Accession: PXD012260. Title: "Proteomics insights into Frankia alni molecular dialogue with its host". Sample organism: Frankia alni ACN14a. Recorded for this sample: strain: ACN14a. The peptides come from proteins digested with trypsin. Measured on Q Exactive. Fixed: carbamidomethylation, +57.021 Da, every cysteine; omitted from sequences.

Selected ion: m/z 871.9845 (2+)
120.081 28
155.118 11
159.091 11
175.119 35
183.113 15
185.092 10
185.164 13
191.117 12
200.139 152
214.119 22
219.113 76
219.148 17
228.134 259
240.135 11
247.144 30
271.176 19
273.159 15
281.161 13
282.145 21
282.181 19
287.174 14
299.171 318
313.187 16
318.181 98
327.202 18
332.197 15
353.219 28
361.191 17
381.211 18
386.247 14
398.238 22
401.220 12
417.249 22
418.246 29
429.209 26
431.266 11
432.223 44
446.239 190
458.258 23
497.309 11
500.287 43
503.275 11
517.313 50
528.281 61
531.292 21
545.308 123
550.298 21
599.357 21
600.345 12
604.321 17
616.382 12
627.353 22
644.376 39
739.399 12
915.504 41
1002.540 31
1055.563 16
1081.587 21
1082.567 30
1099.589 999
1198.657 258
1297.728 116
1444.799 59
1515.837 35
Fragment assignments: 1099.589 y10, 299.171 b3, 228.134 b2, 1198.657 y11, 446.239 b4, 200.139 a2, 545.308 b5, 1297.728 y12, 318.181 int. AFV, 219.113 int. AF, 528.281 b5-NH3, 1444.799 y13, 517.313 a5, 915.504 y8, 644.376 b6, 175.119 y1, 1515.837 y14, 1002.540 y9, 1082.567 y10-NH3, 247.144 int. FV, 418.246 a4, 120.081 immonium F, 429.209 b4-NH3, 458.258 y8++, 417.249 int. AFVV, 627.353 b6-NH3, 1081.587 y10-H2O, 550.298 y10++, 282.145 b3-NH3, 271.176 a3, 381.211 int. VPSP, 219.148 int. FV-CO, 604.321 y5, 332.197 int. IAF, 281.161 b3-H2O, 191.117 int. AF-CO, 616.382 a6, 431.266 int. IAFV, 159.091 immonium W, 503.275 y4, 185.092 int. PS
Best hit: NIAFVVPSPTITAAWR
Match probability: 99%
Molecular formula: C82H127N21O21
Calculated monoisotopic mass: 1741.9515 Da
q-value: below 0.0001
Protein match: Isochorismatase-like domain-containing protein (FRAAL3166, Q0RKZ5)
Protein positions: 195-210